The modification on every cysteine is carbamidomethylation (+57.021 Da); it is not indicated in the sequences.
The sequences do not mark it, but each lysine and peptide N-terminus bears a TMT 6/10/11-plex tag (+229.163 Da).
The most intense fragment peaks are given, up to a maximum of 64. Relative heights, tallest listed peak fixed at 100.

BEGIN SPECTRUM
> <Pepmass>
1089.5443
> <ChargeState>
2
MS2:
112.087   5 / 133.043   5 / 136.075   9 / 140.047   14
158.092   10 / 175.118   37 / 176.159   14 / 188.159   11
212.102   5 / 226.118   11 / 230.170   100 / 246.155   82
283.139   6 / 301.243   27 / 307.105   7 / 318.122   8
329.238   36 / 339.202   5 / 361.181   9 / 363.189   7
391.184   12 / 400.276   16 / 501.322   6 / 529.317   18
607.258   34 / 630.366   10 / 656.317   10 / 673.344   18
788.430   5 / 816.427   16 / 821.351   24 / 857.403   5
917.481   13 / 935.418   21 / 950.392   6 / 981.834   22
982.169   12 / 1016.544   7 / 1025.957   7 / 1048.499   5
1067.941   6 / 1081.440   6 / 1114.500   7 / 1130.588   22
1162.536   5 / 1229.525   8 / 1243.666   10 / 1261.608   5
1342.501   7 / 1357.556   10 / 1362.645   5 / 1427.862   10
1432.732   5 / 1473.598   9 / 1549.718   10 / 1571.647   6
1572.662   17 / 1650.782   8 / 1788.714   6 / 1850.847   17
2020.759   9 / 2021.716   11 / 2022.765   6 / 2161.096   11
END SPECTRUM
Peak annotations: 175.118 -> y1 | 246.155 -> y2 | 361.181 -> y3 | 935.418 -> y8 | 1048.499 -> y9 | 1162.536 -> y10 | 1261.608 -> y11 | 1362.645 -> y12 | 329.238 -> b1 | 400.276 -> b2 | 529.317 -> b3 | 630.366 -> b4 | 816.427 -> b6 | 917.481 -> b7 | 1016.544 -> b8 | 1130.588 -> b9 | 1243.666 -> b10 | 158.092 -> y1-NH3 | 821.351 -> y7-NH3 | 301.243 -> a1 | 501.322 -> a3 | 788.430 -> a6 | 212.102 -> internal PN | 283.139 -> internal PNA | 112.087 -> immonium R-NH3 | 136.075 -> immonium Y | 230.170 -> whole tag
Shortlist:
1. VAETGETVNIPNAYEDAR (prob. 99%)
Modifications: only the fixed ones
Formula: C90[13C]4H149N24[15N]O34
Error: -2.9 ppm
Matched intensity: 58%
Backbone bonds with an ion: 12 of 17
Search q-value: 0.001
Observed mass: 2177.074 Da
Peptide ends: one end was not made by the enzyme
Stretches of unproven order: G5-E6, P11-E15

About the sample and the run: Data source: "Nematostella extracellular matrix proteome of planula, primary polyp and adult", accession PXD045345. Sample species: Nematostella vectensis. The sample: material: decellularized mesoglea (extracellular matrix). Digested with trypsin. The instrument was Q Exactive.